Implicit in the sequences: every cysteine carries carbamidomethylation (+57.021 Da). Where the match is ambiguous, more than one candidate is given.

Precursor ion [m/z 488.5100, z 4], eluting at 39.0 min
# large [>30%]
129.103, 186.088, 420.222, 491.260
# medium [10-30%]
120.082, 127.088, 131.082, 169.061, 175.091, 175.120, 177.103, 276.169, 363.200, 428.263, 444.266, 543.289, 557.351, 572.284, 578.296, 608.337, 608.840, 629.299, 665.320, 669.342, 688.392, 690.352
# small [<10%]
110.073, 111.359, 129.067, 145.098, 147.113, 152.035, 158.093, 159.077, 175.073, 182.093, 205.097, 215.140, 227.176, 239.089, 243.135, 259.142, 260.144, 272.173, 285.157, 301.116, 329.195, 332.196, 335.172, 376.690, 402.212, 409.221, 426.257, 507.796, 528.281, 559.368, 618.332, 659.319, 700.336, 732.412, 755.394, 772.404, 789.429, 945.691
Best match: AMKILMKVGQDASSAGSTR 0.99
Mods: none; Theoretical neutral mass: 1950.0027 Da; Error: +4.2 ppm; Intensity explained: 56%; Source protein: Ephrin-B2 (EFNB2, P52799); Protein positions: 157-175; Taxon: Homo sapiens
Explained peaks: 129.067 [int. AG]; 131.082 [int. AS-CO]; 158.093 [y1-NH3]; 159.077 [int. AS]; 175.073 [int. SS]; 175.091 [a2]; 175.120 [y1]; 186.088 [int. GQ]; 227.176 [int. IL]; 259.142 [y2-NH3]; 260.144 [int. MK]; 276.169 [y2]; 285.157 [int. VGQ]; 301.116 [int. GQD]; 363.200 [y3]; 402.212 [y4-H2O]; 420.222 [y4]; 426.257 [b4-H2O]; 444.266 [b4]; 491.260 [y5]; 557.351 [b5]; 578.296 [y6]; 608.337 [b11++]; 608.840 [b11++ 13C]; 665.320 [y7]; 688.392 [b6]

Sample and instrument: Taxonomy: Homo sapiens. Enzyme used for proteolysis: trypsin. Fragmentation: HCD.